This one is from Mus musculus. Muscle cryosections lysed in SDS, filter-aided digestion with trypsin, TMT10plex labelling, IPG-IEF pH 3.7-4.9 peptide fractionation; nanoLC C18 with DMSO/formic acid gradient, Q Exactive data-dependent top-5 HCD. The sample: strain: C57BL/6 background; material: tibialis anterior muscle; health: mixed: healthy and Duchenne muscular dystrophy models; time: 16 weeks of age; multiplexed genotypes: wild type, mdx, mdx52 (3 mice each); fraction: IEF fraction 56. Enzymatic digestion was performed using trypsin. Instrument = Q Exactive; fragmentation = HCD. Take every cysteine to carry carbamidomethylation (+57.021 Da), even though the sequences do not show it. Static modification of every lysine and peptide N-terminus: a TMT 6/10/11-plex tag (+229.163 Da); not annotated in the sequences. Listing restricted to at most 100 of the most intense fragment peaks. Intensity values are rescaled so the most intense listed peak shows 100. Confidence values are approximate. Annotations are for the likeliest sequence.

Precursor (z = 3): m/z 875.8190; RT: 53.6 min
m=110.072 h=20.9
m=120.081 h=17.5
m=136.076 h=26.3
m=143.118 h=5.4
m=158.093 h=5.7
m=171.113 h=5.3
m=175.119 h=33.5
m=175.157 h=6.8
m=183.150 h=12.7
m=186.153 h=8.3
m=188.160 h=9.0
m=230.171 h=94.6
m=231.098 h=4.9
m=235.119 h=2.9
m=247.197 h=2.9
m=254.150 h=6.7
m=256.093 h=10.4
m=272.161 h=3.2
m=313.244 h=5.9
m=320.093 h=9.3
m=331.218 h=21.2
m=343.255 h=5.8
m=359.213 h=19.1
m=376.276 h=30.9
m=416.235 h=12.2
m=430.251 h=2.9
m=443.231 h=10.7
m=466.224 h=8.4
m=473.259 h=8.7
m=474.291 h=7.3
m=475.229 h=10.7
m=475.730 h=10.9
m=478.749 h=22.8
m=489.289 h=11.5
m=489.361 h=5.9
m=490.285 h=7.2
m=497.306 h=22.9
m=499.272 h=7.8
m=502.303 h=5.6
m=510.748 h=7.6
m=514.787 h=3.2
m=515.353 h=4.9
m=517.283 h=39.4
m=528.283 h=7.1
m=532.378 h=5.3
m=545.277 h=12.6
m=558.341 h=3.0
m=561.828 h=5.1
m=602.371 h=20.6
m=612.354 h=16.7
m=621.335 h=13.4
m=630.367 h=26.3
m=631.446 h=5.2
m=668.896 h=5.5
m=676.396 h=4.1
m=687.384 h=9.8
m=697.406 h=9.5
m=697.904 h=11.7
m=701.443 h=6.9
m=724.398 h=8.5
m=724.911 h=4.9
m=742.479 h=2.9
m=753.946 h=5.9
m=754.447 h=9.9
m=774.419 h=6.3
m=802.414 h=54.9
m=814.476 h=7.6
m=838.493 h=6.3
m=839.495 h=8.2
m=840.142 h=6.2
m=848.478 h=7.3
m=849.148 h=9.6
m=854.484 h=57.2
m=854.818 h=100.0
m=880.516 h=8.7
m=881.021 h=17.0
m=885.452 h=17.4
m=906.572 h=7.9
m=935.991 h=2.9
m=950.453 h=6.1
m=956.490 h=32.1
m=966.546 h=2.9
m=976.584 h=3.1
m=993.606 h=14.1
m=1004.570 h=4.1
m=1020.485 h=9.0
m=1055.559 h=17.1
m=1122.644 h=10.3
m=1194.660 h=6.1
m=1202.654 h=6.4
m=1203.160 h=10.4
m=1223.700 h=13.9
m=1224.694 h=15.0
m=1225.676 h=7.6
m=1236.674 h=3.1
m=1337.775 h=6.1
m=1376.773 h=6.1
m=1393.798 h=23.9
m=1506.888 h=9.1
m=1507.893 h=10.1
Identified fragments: y(1) +R 175.12; y(2) +K 532.38; y(3) +V 631.45; y(5) +FQ 906.57; y(6) +S 993.61; y(6)(2+) 497.31; y(7) +E 1122.64; y(7)(2+) 561.83; y(8) +T 1223.70; y(8)(2+) 612.35; y(9)(2+) +I 668.90; y(10) +G 1393.80; y(10)(2+) 697.41; y(11) +L 1506.89; y(11)(2+) 753.95; b(1) +E 359.21; b(2) +G 416.24; b(3) +T 517.28; b(4) +I 630.37; b(5) +G 687.38; b(6) +D 802.41; b(8) +M[+15.9949]A 1020.49; y(1)-17 158.09; y(2)-17 515.35; y(4)-17 742.48; y(6)-17 976.58; y(10)-17 1376.77; b(3)-18 499.27; b(7)-64 885.45; b(8)-64 956.49; b(9)-64 1055.56; a(1) 331.22; a(3) 489.29; a(4) 602.37; a(6) 774.42; p-64(3+) 854.48; internal GTI-18 254.15; internal GTI 272.16; internal GDM[+15.9949] 320.09; imm. F 120.08; cleaved tag 230.17; y(10)(2+)+i 697.90; y(11)(2+)+i 754.45; p-64(3+)+i 854.82; y(8)+i 1224.69; y(11)+i 1507.89
Shortlist:
* EGTIGDM[+15.9949]AVLGITESFQVKR	high, 99%
Modified residues: oxidation on M7
Chemical formula: C109[13C]8H195N27[15N]2O36S
Precursor mass error: +3.9 ppm
Intensity explained: 65%
Cleavages seen: 17 of 19
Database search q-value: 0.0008
Organism: Mus musculus
Observed mass: 2624.435 Da